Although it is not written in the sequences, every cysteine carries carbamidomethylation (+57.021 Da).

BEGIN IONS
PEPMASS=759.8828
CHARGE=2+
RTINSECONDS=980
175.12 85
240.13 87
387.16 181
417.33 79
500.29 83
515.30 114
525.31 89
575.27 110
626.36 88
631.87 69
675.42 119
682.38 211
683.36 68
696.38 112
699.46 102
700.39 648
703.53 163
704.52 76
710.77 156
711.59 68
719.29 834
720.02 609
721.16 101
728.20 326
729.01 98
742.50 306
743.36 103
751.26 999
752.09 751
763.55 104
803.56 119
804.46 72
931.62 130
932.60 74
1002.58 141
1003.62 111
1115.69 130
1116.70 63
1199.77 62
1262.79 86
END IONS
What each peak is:
ion	m/z
y1	175.12
y3	417.33
y5	675.42
y6	803.56
y7	931.62
y8	1002.58
y9	1115.69
y10	1262.79
y10^2	631.87
b2-NH3	240.13
b3-NH3	387.16
b4-NH3	500.29
b6-NH3	699.46
precursor-H2O^2	751.26
y6 M+1	804.46
y7 M+1	932.60
y8 M+1	1003.62
y9 M+1	1116.70
Assignment: QQM[Oxidation]LAQKEELER - near certain
Modifications: oxidation on M3 | Formula: C62H107N19O23S | Precursor error: +0.2 ppm | Matched intensity: 34% | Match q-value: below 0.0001 | From protein: Pre-mRNA branch site protein p14, putative (TGME49_305010, A0A125YY00) | Taxon: Toxoplasma gondii | Measured neutral mass: 1517.751 Da | Order not shown by the fragments: L10-E11

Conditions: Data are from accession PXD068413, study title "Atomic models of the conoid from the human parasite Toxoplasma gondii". The sample was obtained from Toxoplasma gondii. Isolated conoid preparation run on 12% Bis-Tris SDS-PAGE, lanes cut into three sections and pooled, in-gel trypsin digestion; 2 h gradient on C18 CSH nanocolumn, Orbitrap Eclipse OT-IT-HCD. The peptides come from proteins digested with trypsin. Data were collected on Orbitrap Eclipse. Fragment m/z values are accurate only to about 0.5.